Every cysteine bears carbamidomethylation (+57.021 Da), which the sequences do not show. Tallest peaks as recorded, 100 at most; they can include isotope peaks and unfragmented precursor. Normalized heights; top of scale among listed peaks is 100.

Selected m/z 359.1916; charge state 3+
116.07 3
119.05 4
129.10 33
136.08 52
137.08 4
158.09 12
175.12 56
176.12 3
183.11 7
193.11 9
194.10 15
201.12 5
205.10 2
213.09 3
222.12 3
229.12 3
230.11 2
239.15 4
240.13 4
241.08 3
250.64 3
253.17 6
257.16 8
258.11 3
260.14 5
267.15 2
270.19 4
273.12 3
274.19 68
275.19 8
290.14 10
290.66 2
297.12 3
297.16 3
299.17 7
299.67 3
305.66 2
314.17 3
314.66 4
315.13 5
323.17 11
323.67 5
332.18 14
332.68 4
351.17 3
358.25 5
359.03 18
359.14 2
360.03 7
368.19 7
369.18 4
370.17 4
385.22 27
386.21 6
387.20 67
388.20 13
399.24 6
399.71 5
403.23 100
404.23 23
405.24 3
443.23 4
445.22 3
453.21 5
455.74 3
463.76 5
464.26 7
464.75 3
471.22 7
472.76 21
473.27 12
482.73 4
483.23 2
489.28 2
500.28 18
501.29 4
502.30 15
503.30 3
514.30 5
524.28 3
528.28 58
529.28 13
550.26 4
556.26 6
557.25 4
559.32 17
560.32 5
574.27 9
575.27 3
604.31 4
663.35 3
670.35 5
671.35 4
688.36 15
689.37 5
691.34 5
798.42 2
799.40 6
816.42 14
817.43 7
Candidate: MKQEGVEVR
Certainty: 99%
Modifications: none | Elemental formula: C44H78N14O15S | Monoisotopic mass: 1074.5492 Da | Error: +3.5 ppm | Backbone bonds with an ion: 8 of 8 | Taxon: Homo sapiens | Order not shown by the fragments: none
Identified fragments: 158.09 -> y1-NH3, 175.12 -> y1, 176.12 -> y1 iso1, 193.11 -> y3-H2O++, 201.12 -> internal VE-CO, 229.12 -> internal VE, 230.11 -> internal QE-CO, 257.16 -> y2-NH3, 258.11 -> internal QE, 260.14 -> b2, 274.19 -> y2, 275.19 -> y2 iso1, 297.12 -> internal QEG-H2O, 315.13 -> internal QEG, 385.22 -> y3-H2O, 399.71 -> y7-H2O++, 403.23 -> y3, 404.23 -> y3 iso1, 405.24 -> y3 iso2, 463.76 -> y8-H2O++, 472.76 -> y8++, 473.27 -> y8++ iso1, 502.30 -> y4, 503.30 -> y4 iso1, 556.26 -> b5-H2O, 559.32 -> y5, 560.32 -> y5 iso1, 574.27 -> b5, 575.27 -> b5 iso1, 670.35 -> y6-H2O, 688.36 -> y6, 689.37 -> y6 iso1, 798.42 -> y7-H2O, 799.40 -> y7-NH3, 816.42 -> y7, 817.43 -> y7 iso1

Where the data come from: Organism: Homo sapiens. Dissociation method: HCD.